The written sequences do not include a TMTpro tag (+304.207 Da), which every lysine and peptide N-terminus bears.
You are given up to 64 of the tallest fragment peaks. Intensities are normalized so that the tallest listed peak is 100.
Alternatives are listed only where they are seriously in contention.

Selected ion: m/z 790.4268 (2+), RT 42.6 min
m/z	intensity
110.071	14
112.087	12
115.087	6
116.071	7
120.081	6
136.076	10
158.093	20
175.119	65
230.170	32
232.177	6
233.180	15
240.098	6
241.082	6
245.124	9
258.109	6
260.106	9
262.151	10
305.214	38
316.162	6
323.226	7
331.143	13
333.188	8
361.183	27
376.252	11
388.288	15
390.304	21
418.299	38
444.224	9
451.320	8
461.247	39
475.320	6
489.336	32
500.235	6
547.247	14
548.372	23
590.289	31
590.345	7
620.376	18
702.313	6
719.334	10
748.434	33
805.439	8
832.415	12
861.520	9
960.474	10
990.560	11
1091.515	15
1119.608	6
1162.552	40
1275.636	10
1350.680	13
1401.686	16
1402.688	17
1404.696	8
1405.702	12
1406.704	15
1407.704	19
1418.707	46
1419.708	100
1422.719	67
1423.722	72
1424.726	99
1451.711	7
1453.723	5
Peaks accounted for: 175.12 [y1] | 1162.55 [y10] | 461.25 [y4] | 418.30 [b1] | 305.21 [tag ion] | 748.43 [b4] | 489.34 [b2] | 590.29 [y5] | 390.30 [a1] | 158.09 [y1-NH3] | 620.38 [b3] | 1091.52 [y9] | 331.14 [int(AMQ)] | 112.09 [R-NH3 immonium] | 832.42 [y7] | 990.56 [b6] | 960.47 [y8] | 719.33 [y6] | 262.15 [y2] | 861.52 [b5] | 245.12 [y2-NH3] | 444.22 [y4-NH3] | 333.19 [y3] | 316.16 [y3-NH3] | 1119.61 [b7] | 500.24 [int(QLEE)]
Peptide matches:
#1 LAMQLEEQASR	near certain
Chemical formula: C60[13C]7H115N17[15N]2O22S | Error: +1.9 ppm | Bond coverage: 10 of 10 | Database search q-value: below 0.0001

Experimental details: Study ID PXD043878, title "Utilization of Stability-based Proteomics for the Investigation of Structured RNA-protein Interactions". Source species: Homo sapiens. The sample: strain: LNCaP; material: nuclear lysate. The protein sample was treated with trypsin for digestion. The instrument in this experiment was Orbitrap Exploris 480; ions were fragmented by HCD.